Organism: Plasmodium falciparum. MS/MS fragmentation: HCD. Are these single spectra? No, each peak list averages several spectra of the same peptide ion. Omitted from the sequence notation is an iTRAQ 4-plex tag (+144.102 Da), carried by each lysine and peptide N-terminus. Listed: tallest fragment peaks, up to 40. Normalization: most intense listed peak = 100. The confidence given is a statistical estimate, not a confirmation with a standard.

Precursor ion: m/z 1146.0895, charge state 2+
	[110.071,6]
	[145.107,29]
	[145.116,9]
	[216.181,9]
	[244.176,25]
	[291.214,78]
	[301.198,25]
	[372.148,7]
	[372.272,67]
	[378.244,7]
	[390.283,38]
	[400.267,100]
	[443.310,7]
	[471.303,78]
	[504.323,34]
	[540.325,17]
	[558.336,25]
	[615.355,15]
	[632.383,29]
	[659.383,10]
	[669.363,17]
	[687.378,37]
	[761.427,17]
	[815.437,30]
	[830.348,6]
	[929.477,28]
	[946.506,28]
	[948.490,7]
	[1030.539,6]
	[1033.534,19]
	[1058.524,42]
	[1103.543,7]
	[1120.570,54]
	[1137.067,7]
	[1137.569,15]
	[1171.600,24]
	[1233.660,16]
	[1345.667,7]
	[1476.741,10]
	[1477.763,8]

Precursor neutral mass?
2290.164 Da, found by subtracting 1.00728 from the m/z and multiplying the difference by 2.

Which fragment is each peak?
291.214 (y1) | 390.283 (y2) | 504.323 (y3) | 632.383 (y4) | 761.427 (y5) | 946.506 (y7) | 1033.534 (y8) | 1120.570 (y9) | 1233.660 (y10) | 1476.741 (y12) | 244.176 (b1) | 301.198 (b2) | 400.267 (b3) | 471.303 (b4) | 558.336 (b5) | 687.378 (b6) | 815.437 (b7) | 929.477 (b8) | 1058.524 (b9) | 1171.600 (b10) | 1345.667 (b12) | 615.355 (y4-NH3) | 1103.543 (y9-NH3) | 540.325 (b5-H2O) | 669.363 (b6-H2O) | 216.181 (a1) | 372.272 (a3) | 443.310 (a4) | 659.383 (a6) | 1030.539 (a9) | 1137.569 (parent-NH3++) | 372.148 (internal EQN) | 145.107 (cleaved tag) | 1477.763 (y12 iso1)

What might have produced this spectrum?
1. VGVASEQNEISSGQEQNVK (0.99)